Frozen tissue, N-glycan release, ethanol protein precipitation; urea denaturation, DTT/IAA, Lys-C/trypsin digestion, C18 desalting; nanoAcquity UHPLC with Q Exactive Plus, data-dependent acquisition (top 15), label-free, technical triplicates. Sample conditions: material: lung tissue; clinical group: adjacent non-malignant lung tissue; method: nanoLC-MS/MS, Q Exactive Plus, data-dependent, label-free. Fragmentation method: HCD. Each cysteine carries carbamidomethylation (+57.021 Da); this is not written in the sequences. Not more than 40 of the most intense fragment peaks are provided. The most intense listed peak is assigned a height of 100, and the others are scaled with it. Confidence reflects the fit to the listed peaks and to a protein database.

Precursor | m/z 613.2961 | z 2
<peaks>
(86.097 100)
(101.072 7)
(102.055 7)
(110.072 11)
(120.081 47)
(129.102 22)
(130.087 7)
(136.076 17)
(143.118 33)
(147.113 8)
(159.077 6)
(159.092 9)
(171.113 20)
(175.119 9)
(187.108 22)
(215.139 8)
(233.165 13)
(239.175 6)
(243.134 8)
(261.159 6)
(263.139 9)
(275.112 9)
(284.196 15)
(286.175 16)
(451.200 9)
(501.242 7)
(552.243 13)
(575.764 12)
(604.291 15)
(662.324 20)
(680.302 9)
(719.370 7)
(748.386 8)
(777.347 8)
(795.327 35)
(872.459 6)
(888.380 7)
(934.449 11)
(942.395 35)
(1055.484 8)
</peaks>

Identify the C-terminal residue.
Lysine (K).

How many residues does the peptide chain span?
Length: 11 residues.

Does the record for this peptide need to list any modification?
Yes. On the peptide: deamidation on N5.

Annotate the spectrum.
imm. L/I	86.097
imm. Q	101.072
imm. F	120.081
y1-H2O	129.102
y1-NH3	130.087
a2	143.118
y1	147.113
internal TG	159.077
b2	171.113
internal LF-CO	233.165
internal LF	261.159
b3	284.196
y4	451.200
y5	552.243
prec-H2O²⁺	604.291
y6	680.302
y7	795.327
y8	942.395
y9	1055.484

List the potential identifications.
GLLFN[Deamidated]QTGSCK [95%]